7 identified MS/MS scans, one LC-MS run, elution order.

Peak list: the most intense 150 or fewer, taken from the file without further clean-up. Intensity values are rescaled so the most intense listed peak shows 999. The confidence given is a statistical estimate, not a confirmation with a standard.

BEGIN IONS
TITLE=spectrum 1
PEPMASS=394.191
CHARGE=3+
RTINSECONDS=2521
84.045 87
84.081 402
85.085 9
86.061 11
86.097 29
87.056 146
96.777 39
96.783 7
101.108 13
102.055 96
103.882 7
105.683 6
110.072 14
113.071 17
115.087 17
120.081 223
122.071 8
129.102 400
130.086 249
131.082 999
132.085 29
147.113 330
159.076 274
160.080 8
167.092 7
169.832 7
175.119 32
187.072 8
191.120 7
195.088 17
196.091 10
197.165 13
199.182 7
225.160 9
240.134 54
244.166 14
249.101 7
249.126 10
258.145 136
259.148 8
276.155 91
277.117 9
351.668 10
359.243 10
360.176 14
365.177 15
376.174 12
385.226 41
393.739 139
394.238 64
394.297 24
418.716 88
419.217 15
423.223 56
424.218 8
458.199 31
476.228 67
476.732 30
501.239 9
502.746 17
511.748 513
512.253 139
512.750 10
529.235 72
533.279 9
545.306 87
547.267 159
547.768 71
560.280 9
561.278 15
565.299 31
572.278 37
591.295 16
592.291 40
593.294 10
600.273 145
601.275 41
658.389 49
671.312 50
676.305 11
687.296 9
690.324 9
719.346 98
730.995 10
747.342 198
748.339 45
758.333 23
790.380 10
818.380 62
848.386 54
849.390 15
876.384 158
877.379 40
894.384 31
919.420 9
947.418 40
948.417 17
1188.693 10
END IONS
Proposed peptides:
#1 SAADRDAAFEK, probability 99%
Chemical formula: C49H77N15O19; Bonds covered: 9 of 10; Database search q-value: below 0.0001; Protein match: Outer membrane protein TolC (tolC, P02930); Measured neutral mass: 1179.551 Da
Labelled peaks:
- E-H2O immonium, 84.045
- K-NH3 immonium, 84.081
- K-NH3 immonium isotope, 85.085
- K immonium, 101.108
- E immonium, 102.055
- F immonium, 120.081
- y1-H2O, 129.102
- y1-NH3, 130.086
- a2, 131.082
- a2 isotope, 132.085
- y1, 147.113
- b2, 159.076
- b2 isotope, 160.080
- internal AD, 187.072
- y2-H2O, 258.145
- y2-H2O isotope, 259.148
- y2, 276.155
- internal FE, 277.117
- y10(3+), 365.177
- y7(2+), 418.716
- y7(2+) isotope, 419.217
- y3, 423.223
- internal ADRD, 458.199
- y8(2+), 476.228
- y8(2+) isotope, 476.732
- b5, 501.239
- y9-H2O(2+), 502.746
- y9(2+), 511.748
- y9(2+) isotope, 512.253
- y9(2+) 2nd isotope, 512.750
- y10(2+), 547.267
- y10(2+) isotope, 547.768
- y5, 565.299

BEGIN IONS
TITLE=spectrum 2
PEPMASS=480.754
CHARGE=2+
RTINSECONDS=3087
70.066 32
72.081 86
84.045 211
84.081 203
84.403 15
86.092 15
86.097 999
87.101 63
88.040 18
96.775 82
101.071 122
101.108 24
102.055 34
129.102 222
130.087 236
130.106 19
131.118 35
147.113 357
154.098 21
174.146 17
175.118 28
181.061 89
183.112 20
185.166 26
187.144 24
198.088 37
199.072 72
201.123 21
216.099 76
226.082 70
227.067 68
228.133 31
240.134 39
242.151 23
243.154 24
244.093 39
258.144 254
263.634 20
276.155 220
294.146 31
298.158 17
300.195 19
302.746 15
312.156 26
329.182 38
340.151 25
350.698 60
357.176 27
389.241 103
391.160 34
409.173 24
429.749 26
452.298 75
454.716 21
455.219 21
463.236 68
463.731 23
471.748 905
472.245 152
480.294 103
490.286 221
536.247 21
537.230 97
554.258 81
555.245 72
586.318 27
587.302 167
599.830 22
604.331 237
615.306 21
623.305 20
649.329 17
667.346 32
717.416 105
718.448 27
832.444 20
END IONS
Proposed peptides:
#1 QDLNTLEK, probability 99%
Chemical formula: C40H69N11O16; Bonds covered: 7 of 7; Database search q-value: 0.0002; Protein match: Uncharacterized HTH-type transcriptional regulator YciT (yciT, P76034); Measured neutral mass: 959.493 Da
Labelled peaks:
- E-H2O immonium, 84.045
- K-NH3 immonium, 84.081
- L/I immonium, 86.097
- L/I immonium isotope, 87.101
- D immonium, 88.040
- a1, 101.071
- K immonium, 101.108
- E immonium, 102.055
- y1-H2O, 129.102
- y1-NH3, 130.087
- y1-H2O isotope, 130.106
- y1, 147.113
- a2, 216.099
- b2-H2O, 226.082
- b2-NH3, 227.067
- internal LN, 228.133
- b2, 244.093
- y2-H2O, 258.144
- y2, 276.155
- a3, 329.182
- b3-NH3, 340.151
- y6-NH3(2+), 350.698
- b3, 357.176
- y3, 389.241
- precursor-H2O(2+), 471.748
- y4, 490.286
- b5-H2O, 554.258
- b5-NH3, 555.245
- y5-H2O, 586.318
- y5-NH3, 587.302
- y5, 604.331
- b6-H2O, 667.346
- y6, 717.416
- y7, 832.444

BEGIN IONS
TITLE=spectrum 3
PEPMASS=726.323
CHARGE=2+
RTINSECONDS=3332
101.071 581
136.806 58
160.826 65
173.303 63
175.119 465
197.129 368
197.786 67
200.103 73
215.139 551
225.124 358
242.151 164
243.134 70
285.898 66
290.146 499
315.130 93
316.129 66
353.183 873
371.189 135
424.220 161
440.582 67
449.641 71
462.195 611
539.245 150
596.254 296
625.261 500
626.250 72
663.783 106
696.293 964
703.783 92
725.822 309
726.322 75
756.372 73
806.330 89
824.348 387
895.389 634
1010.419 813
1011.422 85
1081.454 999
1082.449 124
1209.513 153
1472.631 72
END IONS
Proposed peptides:
#1 ELQADAQAYGDDR, probability 99%
Chemical formula: C59H90N18O25; Bonds covered: 10 of 12; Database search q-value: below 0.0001; Protein match: DNA topoisomerase 4 subunit A (parC, P0AFI3); Measured neutral mass: 1450.631 Da
Labelled peaks:
- Q immonium, 101.071
- y1, 175.119
- internal QA, 200.103
- a2, 215.139
- b2-H2O, 225.124
- internal LQ, 242.151
- b2, 243.134
- y2, 290.146
- internal QAD, 315.130
- b3-H2O, 353.183
- b3, 371.189
- b4-H2O, 424.220
- y4, 462.195
- b5-H2O, 539.245
- y11-H2O(2+), 596.254
- y5, 625.261
- y6, 696.293
- precursor(2+), 726.322
- y7, 824.348
- y8, 895.389
- y9, 1010.419
- y9 isotope, 1011.422
- y10, 1081.454
- y10 isotope, 1082.449
- y11, 1209.513

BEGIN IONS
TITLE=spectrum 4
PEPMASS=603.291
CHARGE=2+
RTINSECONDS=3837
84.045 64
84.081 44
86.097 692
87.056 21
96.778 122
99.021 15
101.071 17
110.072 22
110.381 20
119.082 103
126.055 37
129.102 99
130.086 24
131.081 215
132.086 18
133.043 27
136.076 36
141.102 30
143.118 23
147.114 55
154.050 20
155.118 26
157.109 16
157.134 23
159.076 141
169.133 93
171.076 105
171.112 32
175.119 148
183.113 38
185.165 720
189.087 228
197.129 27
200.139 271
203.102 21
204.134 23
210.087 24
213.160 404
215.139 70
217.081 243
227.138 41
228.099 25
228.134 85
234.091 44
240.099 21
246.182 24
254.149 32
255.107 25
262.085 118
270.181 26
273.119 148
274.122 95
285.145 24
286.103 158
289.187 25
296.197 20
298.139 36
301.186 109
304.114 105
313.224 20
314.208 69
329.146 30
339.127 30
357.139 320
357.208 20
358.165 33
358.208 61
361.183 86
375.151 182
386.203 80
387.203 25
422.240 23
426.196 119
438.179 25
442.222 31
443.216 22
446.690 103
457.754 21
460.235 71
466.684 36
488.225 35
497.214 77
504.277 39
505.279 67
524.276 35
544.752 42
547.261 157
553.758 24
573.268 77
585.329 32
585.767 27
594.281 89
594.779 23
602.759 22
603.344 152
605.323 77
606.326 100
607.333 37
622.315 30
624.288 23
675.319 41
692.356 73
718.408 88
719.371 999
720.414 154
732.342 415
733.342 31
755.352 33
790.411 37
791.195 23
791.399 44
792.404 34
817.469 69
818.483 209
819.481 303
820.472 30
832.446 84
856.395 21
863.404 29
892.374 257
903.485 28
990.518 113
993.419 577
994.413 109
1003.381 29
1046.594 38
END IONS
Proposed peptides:
#1 VLTC[Carbamidomethyl]GQWGER, probability 99%
Chemical formula: C51H80N16O16S; Bonds covered: 8 of 9; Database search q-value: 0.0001; Protein match: Bifunctional purine biosynthesis protein PurH (purH, Q8X611); Measured neutral mass: 1204.567 Da
Labelled peaks:
- E-H2O immonium, 84.045
- L/I immonium, 86.097
- Q immonium, 101.071
- C(cam) immonium, 133.043
- y1-H2O, 157.109
- y1, 175.119
- a2, 185.165
- b2, 213.160
- b3-H2O, 296.197
- b3, 314.208
- y6-NH3(2+), 358.165
- y3, 361.183
- y7-NH3(2+), 438.179
- y7(2+), 446.690
- y8(2+), 497.214
- y9-H2O(2+), 544.752
- y4, 547.261
- y9(2+), 553.758
- precursor-H2O(2+), 594.281
- precursor-H2O(2+) isotope, 594.779
- y5, 675.319
- y6, 732.342
- y6 isotope, 733.342
- y7, 892.374
- y8, 993.419
- y8 isotope, 994.413
Likely co-fragmented peptide: SAGGIVLTGSAAAK, 2+, precursor 601.84. Ions: y1 147.114, b2 159.076, b4 273.119, y3 289.187, b5 386.203, y6 504.277, y7 605.323, y8 718.408

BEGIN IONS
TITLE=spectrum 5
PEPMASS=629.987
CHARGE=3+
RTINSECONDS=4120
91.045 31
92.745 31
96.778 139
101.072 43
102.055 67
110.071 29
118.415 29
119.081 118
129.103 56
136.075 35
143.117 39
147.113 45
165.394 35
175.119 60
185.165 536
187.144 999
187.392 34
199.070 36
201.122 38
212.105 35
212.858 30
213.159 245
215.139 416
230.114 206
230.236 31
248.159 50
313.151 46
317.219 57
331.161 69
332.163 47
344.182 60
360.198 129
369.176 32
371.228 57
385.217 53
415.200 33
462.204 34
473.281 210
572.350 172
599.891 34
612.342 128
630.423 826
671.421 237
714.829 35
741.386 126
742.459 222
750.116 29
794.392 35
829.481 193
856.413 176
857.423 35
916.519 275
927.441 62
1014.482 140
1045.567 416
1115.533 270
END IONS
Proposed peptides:
#1 VLTQTMVTSADEGGLHTK, probability 99%
Chemical formula: C79H134N22O29S; Bonds covered: 10 of 17; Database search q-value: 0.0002; Protein match: Type II NADH:quinone oxidoreductase (ndh, P00393); Measured neutral mass: 1886.939 Da
Labelled peaks:
- Q immonium, 101.072
- E immonium, 102.055
- H immonium, 110.071
- y1-H2O, 129.103
- y1, 147.113
- a2, 185.165
- b2, 213.159
- y2, 248.159
- internal TQT-H2O, 313.151
- internal TQT, 331.161
- internal TMV, 332.163
- y3, 385.217
- y6, 612.342
- y14-H2O(2+), 714.829
- y7, 741.386
- y8, 856.413
- y8 isotope, 857.423
- y9, 927.441
- y10, 1014.482
- y11, 1115.533
Likely co-fragmented peptide: TLESSAVVIGQR, 2+, precursor 630.35. Ions: y1 175.119, b2 215.139, b3 344.182, y3 360.198, y4 473.281, y5 572.350, y6 671.421, y7 742.459, y8 829.481, y9 916.519, y10 1045.567

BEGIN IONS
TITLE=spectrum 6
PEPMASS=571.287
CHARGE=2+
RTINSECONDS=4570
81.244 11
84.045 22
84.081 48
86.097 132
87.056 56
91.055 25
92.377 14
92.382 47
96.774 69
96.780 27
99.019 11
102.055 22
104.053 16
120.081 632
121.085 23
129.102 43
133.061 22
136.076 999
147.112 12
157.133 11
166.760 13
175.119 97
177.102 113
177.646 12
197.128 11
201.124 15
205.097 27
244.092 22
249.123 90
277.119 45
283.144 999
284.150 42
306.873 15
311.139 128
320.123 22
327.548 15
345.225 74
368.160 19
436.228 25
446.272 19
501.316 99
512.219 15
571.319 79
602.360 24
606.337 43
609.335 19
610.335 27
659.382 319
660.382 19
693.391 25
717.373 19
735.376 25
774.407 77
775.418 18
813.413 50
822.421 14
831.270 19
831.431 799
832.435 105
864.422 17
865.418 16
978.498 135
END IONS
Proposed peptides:
#1 YFGDGTGVGLR, probability 99%
Chemical formula: C51H76N14O16; Bonds covered: 8 of 10; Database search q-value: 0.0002; Protein match: Lysine/arginine/ornithine-binding periplasmic protein (argT, P09551); Measured neutral mass: 1140.559 Da
Labelled peaks:
- L/I immonium, 86.097
- F immonium, 120.081
- F immonium isotope, 121.085
- Y immonium, 136.076
- y1, 175.119
- internal FG-CO, 177.102
- internal FG, 205.097
- a2, 283.144
- a2 isotope, 284.150
- b2, 311.139
- internal FGD, 320.123
- y3, 345.225
- b3, 368.160
- y5, 501.316
- y6, 602.360
- y7, 659.382
- y7 isotope, 660.382
- y8, 774.407
- y9-H2O, 813.413
- y9, 831.431
- y9 isotope, 832.435
- y10, 978.498
Likely co-fragmented peptide: FEEEGIFNR, 2+, precursor 570.77. Ions: b2 277.119, y3 436.228, y5 606.337, y6 735.376, y7 864.422

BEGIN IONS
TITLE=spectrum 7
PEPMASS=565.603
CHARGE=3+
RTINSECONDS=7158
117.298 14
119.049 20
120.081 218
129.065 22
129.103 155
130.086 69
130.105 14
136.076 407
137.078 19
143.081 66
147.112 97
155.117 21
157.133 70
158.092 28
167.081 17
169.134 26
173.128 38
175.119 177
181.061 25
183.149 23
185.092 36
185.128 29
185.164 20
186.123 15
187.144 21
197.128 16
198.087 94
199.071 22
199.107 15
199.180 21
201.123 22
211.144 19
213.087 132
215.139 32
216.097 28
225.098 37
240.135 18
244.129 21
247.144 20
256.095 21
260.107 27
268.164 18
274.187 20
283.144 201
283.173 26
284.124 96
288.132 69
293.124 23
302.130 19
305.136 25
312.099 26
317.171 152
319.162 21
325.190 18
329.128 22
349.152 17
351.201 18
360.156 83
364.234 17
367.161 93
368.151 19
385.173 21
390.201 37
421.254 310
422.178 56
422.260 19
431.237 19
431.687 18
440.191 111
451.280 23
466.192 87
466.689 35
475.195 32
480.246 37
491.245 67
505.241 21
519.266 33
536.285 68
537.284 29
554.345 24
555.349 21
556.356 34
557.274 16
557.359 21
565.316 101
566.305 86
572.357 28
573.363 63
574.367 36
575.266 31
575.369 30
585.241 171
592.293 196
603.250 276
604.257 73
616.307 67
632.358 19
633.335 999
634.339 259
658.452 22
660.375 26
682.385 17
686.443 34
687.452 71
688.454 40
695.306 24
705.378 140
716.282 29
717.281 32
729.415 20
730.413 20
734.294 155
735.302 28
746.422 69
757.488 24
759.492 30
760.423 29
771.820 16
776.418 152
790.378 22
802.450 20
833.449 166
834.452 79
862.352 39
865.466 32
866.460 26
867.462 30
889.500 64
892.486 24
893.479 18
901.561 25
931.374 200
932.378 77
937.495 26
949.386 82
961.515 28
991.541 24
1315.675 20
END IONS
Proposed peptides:
#1 HSQSYMQSLPDFVR, probability 99%
Chemical formula: C74H111N21O23S; Bonds covered: 11 of 13; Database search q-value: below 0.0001; Protein match: Acetolactate synthase isozyme 3 large subunit (ilvI, P00893); Measured neutral mass: 1693.787 Da
Labelled peaks:
- F immonium, 120.081
- Y immonium, 136.076
- Y immonium isotope, 137.078
- y1-NH3, 158.092
- internal SL-CO, 173.128
- y1, 175.119
- internal LP-CO, 183.149
- internal PD-CO, 185.092
- internal SQ-H2O, 198.087
- internal SL, 201.123
- internal LP, 211.144
- internal PD, 213.087
- internal SQ, 216.097
- b2, 225.098
- internal FV, 247.144
- internal MQ, 260.107
- y2, 274.187
- b5-H2O(2+), 293.124
- b5(2+), 302.130
- y5(2+), 317.171
- internal PDF, 360.156
- y3, 421.254
- b4-H2O, 422.178
- y3 isotope, 422.260
- b7(2+), 431.687
- b4, 440.191
- b8-H2O(2+), 466.192
- b8-H2O(2+) isotope, 466.689
- b8(2+), 475.195
- y4, 536.285
- y4 isotope, 537.284
- b5-H2O, 585.241
- b5, 603.250
- b5 isotope, 604.257
- y5-NH3, 616.307
- y5, 633.335
- y5 isotope, 634.339
- b6-H2O, 716.282
- b6, 734.294
- b6 isotope, 735.302
- y6, 746.422
- y7, 833.449
- y7 isotope, 834.452
- b7, 862.352
- b8-H2O, 931.374
- b8-H2O isotope, 932.378
- b8, 949.386
- y8, 961.515

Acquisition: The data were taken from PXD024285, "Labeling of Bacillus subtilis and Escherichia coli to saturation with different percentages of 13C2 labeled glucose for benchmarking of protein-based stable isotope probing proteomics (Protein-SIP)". Organisms in this study: Escherichia coli and Bacillus subtilis subsp. subtilis 6051-HGW. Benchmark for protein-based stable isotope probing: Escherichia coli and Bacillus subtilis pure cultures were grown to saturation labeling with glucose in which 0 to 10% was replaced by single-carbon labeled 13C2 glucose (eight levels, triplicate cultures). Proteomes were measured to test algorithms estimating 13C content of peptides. Sample details: strain: K12; material: cells; medium: M9 minimal medium with glucose; treatment: glucose-2-13C labeling; dose: 0% 13C2 glucose (natural abundance). Digestion protease: trypsin. MS2 spectra: HCD, acquired on Q Exactive Plus.